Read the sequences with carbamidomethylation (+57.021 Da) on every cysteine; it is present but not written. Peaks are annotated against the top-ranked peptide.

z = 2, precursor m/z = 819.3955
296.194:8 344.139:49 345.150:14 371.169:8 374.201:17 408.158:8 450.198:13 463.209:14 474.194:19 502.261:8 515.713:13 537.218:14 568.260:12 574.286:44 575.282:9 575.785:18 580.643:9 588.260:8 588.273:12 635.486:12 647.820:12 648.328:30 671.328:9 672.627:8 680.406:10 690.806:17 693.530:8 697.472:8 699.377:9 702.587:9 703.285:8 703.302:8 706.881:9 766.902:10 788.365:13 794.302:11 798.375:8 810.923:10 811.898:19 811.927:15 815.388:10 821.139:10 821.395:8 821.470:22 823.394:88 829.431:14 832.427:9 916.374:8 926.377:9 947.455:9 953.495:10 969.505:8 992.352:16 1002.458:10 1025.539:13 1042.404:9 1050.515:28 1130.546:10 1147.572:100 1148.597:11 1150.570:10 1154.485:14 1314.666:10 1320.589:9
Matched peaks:
  450.20 y4
  823.39 y7
  1050.52 y9
  1147.57 y10
  574.29 y10++
  647.82 y11++
  344.14 b3
  588.26 b5
  815.39 b7
  1130.55 y10-NH3
  374.20 internal LPY
  474.19 internal DFPN
Possible identities:
#1 DLDFPNLPYLMDGK, probability 75%

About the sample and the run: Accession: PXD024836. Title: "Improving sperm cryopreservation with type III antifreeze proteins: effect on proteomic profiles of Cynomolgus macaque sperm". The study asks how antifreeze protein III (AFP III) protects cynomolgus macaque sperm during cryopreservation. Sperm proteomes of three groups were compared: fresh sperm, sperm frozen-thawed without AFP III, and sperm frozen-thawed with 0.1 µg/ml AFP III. Recorded for this sample: organism: Macaca fascicularis; material: sperm. The protease here was trypsin. MS instrument: timsTOF Pro.